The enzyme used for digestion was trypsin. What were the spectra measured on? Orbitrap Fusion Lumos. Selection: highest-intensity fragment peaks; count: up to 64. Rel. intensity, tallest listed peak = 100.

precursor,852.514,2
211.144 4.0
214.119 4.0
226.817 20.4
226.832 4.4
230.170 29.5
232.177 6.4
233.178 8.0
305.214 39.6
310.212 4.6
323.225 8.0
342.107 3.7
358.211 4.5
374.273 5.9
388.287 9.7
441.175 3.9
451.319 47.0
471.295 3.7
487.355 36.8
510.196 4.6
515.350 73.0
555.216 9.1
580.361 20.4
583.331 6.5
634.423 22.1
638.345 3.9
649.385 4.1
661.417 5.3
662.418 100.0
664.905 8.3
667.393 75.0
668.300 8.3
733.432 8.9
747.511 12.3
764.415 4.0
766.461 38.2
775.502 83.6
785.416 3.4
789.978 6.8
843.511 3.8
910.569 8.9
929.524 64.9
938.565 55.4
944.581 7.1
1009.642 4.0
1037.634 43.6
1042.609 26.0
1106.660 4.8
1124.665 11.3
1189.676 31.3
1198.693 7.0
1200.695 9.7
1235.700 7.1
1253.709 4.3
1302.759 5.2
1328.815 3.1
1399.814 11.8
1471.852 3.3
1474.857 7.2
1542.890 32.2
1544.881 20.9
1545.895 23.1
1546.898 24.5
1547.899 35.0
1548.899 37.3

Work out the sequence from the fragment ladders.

The precursor has m/z 852.514 and charge 2+, which gives a neutral mass of 1703.013 Da.

y fragments, read from the C-terminus, starting with one water and one proton (19.018):
y1 451.319: +432.301 = K(+304.21)
y2 580.361: +129.042 = E
y3 667.393: +87.032 = S
y4 766.461: +99.068 = V
y5 929.524: +163.063 = Y
y6 1042.609: +113.085 = L/I
y7 1189.676: +147.067 = F
y8 1302.759: +113.083 = L/I
Gap between the last y ion and the whole peptide (MH+): 401.26 = P with the terminal +304.21

Beginning at a proton (1.007), read the b ions from the N-terminus:
b2 515.350: +514.343 = possibly L/I + P, after taking off the terminal +304.21
b3 662.418: +147.068 = F
b4 775.502: +113.084 = L/I
b5 938.565: +163.063 = Y
b6 1037.634: +99.069 = V
b7 1124.665: +87.031 = S
b8 1253.709: +129.044 = E
Subtract the last b ion from the whole peptide (MH+, less water): 432.30 = K(+304.21)

The sequence assigned to this spectrum is [+304.2071]-PIFIYVSEK[+304.2071], and its computed mass is 1703.015 Da. These steps cannot tell L from I.

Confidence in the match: 99%
Peaks accounted for: y1 at 451.319, y2 at 580.361, y3 at 667.393, y4 at 766.461, y5 at 929.524, y6 at 1042.609, y7 at 1189.676, y8 at 1302.759, b2 at 515.350, b3 at 662.418, b4 at 775.502, b5 at 938.565, b6 at 1037.634, b7 at 1124.665, b8 at 1253.709, y3-H2O at 649.385, b7-H2O at 1106.660, b8-H2O at 1235.700, a1 at 374.273, a2 at 487.355, a3 at 634.423, a4 at 747.511, a5 at 910.569, a6 at 1009.642, prec-H2O++ at 843.511, tag ion at 305.214